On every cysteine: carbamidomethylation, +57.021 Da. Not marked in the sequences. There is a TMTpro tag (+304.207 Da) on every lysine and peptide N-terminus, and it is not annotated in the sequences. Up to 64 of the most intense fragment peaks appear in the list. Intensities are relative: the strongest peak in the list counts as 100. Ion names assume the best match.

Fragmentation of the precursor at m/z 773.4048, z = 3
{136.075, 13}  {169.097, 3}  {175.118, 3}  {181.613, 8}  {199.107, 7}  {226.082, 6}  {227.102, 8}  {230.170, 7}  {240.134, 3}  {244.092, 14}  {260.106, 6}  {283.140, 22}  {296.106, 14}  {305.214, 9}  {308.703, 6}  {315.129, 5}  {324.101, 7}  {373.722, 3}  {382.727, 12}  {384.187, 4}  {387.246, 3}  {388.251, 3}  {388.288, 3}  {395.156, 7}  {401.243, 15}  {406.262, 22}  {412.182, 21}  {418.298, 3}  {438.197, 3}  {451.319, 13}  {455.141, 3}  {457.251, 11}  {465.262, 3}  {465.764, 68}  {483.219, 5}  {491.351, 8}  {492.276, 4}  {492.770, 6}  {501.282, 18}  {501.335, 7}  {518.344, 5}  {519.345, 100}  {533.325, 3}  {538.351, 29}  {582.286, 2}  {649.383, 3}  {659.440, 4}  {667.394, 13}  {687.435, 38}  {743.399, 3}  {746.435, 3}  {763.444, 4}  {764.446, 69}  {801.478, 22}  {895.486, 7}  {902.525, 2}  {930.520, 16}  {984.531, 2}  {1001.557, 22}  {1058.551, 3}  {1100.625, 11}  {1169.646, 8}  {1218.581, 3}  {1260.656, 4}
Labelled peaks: 136.075 is imm(Y); 169.097 is internal PA; 199.107 is internal PE-CO; 226.082 is internal NE-H2O; 227.102 is internal PE; 244.092 is internal NE; 260.106 is internal VC; 283.140 is internal PAN; 296.106 is internal CY-CO; 305.214 is tag ion; 315.129 is internal ANE; 324.101 is internal CY; 373.722 is y4-H2O(2+); 382.727 is y4(2+); 406.262 is b1; 412.182 is internal PANE; 451.319 is y1; 455.141 is internal CYM; 483.219 is internal PANEA; 491.351 is a2; 501.335 is b2-H2O; 519.345 is b2; 538.351 is y2; 582.286 is internal PANEAV; 649.383 is y3-H2O; 659.440 is a4; 667.394 is y3; 687.435 is b4; 746.435 is y4-H2O; 764.446 is y4; 801.478 is b5; 895.486 is y5; 902.525 is a6; 930.520 is b6; 984.531 is b7-NH3; 1001.557 is b7; 1058.551 is y6; 1100.625 is b8; 1218.581 is y7; 1260.656 is b9
Candidate: TIPANEAVCYMPESK
Match probability: 99%
Could also be: none close
Formula: C89[13C]14H166N20[15N]4O31S2
Mass error: -0.8 ppm
Bonds covered: 13 of 14
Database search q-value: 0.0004
Protein match: Isoleucine--tRNA ligase, mitochondrial (IARS2, Q9NSE4)
Location: 303-317
Protein's organism: Homo sapiens
Measured neutral mass: 2317.193 Da
Specificity: one end was not made by the enzyme

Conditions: The sample under study is from Homo sapiens. Enzyme used for proteolysis: trypsin. The fragmentation method was HCD, and the measurements were made on Orbitrap Eclipse.